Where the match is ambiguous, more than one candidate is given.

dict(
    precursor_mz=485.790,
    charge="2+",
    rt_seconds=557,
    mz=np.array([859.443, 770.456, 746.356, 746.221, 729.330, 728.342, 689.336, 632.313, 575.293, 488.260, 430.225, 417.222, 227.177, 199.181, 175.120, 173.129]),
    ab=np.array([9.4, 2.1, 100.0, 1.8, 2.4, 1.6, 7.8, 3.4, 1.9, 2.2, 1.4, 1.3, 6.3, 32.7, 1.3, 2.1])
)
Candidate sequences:
1) SIIERQPK, probability 0.60
Measured neutral mass: 969.565 Da
Annotated peaks:
173.129 a2
770.456 y6

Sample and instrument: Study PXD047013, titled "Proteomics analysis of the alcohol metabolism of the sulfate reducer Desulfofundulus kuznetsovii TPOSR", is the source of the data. Sampled organism(s): Desulfofundulus sp. TPOSR. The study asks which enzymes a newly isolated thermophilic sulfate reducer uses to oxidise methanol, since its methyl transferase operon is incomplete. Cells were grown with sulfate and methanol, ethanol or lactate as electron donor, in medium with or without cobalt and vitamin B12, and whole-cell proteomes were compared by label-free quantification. Conditions of this sample: strain: TPOSR (DSM 110707); genome: GCF_011393055.1; material: cells; treatment: methanol (20 mM) as electron donor; time: mid-exponential phase. Proteins were cut into peptides with trypsin. Fragmentation by HCD; spectra measured on Orbitrap Exploris 480.